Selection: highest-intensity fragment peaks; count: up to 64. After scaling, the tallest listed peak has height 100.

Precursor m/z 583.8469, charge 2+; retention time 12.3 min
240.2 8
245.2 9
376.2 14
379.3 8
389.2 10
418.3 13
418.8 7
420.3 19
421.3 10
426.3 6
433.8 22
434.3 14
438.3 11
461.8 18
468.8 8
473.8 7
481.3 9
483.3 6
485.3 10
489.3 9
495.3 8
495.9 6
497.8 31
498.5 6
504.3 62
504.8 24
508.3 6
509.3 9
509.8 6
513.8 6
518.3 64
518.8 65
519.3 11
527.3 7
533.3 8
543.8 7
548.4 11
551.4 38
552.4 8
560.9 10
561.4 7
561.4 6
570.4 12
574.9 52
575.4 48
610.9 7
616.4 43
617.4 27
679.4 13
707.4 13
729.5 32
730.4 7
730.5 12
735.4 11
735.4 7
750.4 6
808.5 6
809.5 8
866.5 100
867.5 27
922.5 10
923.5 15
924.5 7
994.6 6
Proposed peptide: ATKHLKEGGLL
Confidence in the match: firm, 99%
Modified residues: none
Formula: C52H91N15O15
Monoisotopic mass: 1165.6819 Da
Matched intensity: 47%
Bond coverage: 9 of 10
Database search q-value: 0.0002
From protein: Dihydropteridine reductase (QDPR, P09417)
Protein positions: 122-132
Species: Homo sapiens
Measured neutral mass: 1165.679 Da
Peak annotations: 245.2 is y(2)+, 616.4 is y(6)+, 729.5 is y(7)+, 866.5 is y(8)+, 994.6 is y(9)+, 497.8 is y(9)++, 548.4 is y(10)++, 438.3 is b(4)+, 551.4 is b(5)+, 679.4 is b(6)+, 808.5 is b(7)+, 922.5 is b(9)+, 461.8 is b(9)++, 518.3 is b(10)++, 420.3 is b(4)-H2O+, 533.3 is b(5)-H2O+, 574.9 is p-H2O++, 552.4 is b(5)+ 13C, 730.4 is y(7)+ 13C, 867.5 is y(8)+ 13C

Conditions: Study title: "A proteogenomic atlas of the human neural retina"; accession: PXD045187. Origin (species): Homo sapiens. The peptides come from proteins digested with chymotrypsin. The measurements were made on timsTOF Pro 2. Fragment masses are of low resolution, good to about 0.5 m/z.